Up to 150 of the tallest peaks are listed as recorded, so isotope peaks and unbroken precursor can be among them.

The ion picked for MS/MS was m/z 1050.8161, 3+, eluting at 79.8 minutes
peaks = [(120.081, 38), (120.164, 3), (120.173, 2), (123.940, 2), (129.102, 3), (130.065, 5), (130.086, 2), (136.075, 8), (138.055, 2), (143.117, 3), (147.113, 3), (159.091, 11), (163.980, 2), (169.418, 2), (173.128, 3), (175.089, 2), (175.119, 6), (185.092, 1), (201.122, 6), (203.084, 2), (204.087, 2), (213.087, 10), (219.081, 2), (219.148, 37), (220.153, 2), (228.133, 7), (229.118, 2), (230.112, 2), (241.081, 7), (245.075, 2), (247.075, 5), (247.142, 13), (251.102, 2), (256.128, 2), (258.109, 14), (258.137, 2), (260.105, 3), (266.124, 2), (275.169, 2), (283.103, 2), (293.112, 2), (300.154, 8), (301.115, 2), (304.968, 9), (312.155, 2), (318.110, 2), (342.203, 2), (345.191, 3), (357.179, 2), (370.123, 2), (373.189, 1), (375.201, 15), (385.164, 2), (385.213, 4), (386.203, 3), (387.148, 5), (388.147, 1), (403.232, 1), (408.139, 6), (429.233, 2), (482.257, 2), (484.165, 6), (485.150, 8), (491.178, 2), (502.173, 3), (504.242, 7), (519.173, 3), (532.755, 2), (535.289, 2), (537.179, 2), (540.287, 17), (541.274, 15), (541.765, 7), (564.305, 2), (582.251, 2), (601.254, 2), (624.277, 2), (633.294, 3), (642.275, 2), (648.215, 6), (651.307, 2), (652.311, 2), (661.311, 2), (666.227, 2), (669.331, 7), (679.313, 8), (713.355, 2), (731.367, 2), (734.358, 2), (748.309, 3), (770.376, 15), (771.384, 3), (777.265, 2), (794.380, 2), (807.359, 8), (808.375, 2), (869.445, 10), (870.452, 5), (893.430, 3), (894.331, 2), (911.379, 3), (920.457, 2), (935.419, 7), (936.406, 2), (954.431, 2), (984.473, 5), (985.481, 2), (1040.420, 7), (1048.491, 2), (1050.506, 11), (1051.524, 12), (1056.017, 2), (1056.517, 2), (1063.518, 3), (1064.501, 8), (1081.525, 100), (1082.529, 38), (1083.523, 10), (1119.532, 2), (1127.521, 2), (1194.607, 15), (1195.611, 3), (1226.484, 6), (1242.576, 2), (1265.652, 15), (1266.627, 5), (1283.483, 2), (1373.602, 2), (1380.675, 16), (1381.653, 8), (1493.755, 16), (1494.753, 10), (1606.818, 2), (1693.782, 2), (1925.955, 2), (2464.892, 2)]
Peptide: FVQEEDYEWGSSSILDALPDVTEHQQK - 0.99
Modifications: none; Elemental formula: C139H204N34O50; Theoretical neutral mass: 3149.4466 Da; Error: -6.4 ppm; Explained intensity: 70%; Order not fixed by the main ion series: F1-V2, G10-S13
Identified fragments: 120.08 imm. F | 129.10 y1-H2O | 130.09 y1-NH3 | 136.08 imm. Y | 147.11 y1 | 159.09 imm. W | 173.13 internal SI-CO | 185.09 internal PD-CO | 201.12 internal SI | 213.09 internal PD | 219.15 a2 | 220.15 a2 isotope | 228.13 internal VQ | 229.12 internal LD | 230.11 internal QE-CO | 245.08 internal ED | 247.14 b2 | 258.11 internal QE | 266.12 internal HQ | 275.17 y2 | 293.11 internal YE | 300.15 internal LDA | 312.16 internal PDV | 342.20 internal ILD | 357.18 internal VQE | 375.20 b3 | 386.20 y3-NH3 | 387.15 internal QEE | 388.15 internal QEE isotope | 403.23 y3 | 408.14 internal EDY | 429.23 internal SILD | 502.17 internal QEED | 504.24 b4 | 532.76 y9-NH3++ | 537.18 internal EEDY | 540.29 y4 | 541.27 y9++ | 633.29 b5 | 651.31 y5-H2O | 669.33 y5 | 748.31 b6 | 770.38 y6 | 771.38 y6 isotope | 869.45 y7 | 870.45 y7 isotope | 911.38 b7 | 984.47 y8 | 985.48 y8 isotope | 1040.42 b8 | 1056.02 y19++ | 1056.52 y19++ isotope | 1063.52 y9-H2O | 1064.50 y9-NH3 | 1081.53 y9 | 1082.53 y9 isotope | 1194.61 y10 | 1195.61 y10 isotope | 1226.48 b9 | 1265.65 y11 | 1380.68 y12 | 1493.76 y13 | 1494.75 y13 isotope | 1606.82 y14

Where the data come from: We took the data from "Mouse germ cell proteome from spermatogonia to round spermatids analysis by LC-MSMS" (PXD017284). This one is from Mus musculus. Conditions of this sample: material: male germ cells; fraction: fraction 2. The peptides come from proteins digested with trypsin. Instrument = Q Exactive HF; fragmentation = HCD.